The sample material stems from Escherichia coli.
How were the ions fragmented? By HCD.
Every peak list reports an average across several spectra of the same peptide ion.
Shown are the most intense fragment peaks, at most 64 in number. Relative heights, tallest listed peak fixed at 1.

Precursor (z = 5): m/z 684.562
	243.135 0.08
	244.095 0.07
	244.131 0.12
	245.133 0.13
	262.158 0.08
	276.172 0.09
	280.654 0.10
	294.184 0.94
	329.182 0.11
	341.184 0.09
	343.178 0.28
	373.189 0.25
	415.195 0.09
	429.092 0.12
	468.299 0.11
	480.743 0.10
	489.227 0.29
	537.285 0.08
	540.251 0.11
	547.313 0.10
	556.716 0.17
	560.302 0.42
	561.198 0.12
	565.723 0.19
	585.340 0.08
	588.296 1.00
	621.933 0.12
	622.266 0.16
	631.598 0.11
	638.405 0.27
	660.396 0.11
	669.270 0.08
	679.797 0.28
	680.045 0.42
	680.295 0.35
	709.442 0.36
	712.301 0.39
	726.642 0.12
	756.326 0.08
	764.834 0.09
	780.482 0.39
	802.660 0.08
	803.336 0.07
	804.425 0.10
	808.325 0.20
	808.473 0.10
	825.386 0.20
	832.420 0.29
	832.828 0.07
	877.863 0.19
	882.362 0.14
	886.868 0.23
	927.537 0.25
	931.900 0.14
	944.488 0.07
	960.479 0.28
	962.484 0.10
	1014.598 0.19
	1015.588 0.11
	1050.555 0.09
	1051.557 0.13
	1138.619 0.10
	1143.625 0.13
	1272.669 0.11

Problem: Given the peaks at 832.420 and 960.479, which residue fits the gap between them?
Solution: gap=128.059; residue=glutamine (Q); residue mass=128.059

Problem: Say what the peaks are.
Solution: y4 468.299; y6 +GL 638.405; y7 +A 709.442; y8 +A 780.482; y9 +F 927.537; y11 +ES 1143.625; y12 +E 1272.669; b4 489.227; b5 +V 588.296; b6++ +P 343.178; b7 +F 832.420; b8 +Q 960.479; b8++ 480.743; b9++ +L 537.285; a5 560.302; a7 804.425; internal-PFQ 373.189

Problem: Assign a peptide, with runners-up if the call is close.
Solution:
#1 SRMNVPFQLADSALDKLFLEESFAAGLHALK - firm

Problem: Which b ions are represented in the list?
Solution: b4, b5, b6, b7, b8 and b9.